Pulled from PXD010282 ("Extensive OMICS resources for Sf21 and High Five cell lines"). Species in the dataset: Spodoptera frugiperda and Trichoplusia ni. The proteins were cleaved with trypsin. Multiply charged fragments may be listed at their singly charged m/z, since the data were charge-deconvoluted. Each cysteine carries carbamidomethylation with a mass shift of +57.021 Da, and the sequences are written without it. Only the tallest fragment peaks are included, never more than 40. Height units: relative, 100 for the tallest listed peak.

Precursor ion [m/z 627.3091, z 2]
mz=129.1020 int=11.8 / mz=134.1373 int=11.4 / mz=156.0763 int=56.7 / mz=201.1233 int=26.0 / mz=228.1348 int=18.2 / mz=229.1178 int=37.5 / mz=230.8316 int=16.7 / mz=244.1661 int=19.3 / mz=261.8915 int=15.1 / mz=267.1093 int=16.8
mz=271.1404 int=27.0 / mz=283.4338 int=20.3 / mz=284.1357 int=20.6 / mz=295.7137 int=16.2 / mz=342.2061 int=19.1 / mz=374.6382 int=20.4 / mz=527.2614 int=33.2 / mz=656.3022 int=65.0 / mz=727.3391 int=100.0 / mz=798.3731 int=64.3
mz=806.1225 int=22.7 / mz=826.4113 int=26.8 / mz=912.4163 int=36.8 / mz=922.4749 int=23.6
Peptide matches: {"LDLNAAESGVQH": "99%"}
Modifications: none; Elemental formula: C52H84N16O20; Theoretical neutral mass: 1252.6048 Da; Precursor mass error: -0.9 ppm; Matched intensity: 68%; Cleavages seen: 8 of 11; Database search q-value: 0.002; Measured neutral mass: 1252.604 Da
Assigned peaks: 156.08 -> y1+; 284.14 -> y2+; 527.26 -> y5+; 656.30 -> y6+; 727.34 -> y7+; 798.37 -> y8+; 912.42 -> y9+; 229.12 -> b2+; 342.21 -> b3+; 267.11 -> y2-NH3+; 201.12 -> a2+; 228.13 -> int. LN